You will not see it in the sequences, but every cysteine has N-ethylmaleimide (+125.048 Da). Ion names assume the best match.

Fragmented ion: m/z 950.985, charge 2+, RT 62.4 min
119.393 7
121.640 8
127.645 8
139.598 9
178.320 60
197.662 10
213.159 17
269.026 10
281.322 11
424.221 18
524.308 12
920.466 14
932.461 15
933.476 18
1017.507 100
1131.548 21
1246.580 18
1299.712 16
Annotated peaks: 213.159 [b2] | 424.221 [y3] | 524.308 [b5-18] | 1017.507 [y9] | 1131.548 [y10] | 1246.580 [y11]
Likeliest peptide: LVLESLDNPPDNAVYNK - probable
Mods: none
Chemical formula: C84H133N21O29

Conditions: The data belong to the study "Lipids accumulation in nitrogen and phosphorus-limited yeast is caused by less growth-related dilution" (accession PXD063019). The study's record names Yarrowia lipolytica and Rhodotorula toruloides. Sample details: strain: IFO0880; material: cells; method: label-free data-dependent acquisition, Orbitrap Fusion Lumos. The protease used was trypsin. Fragmentation mode: HCD.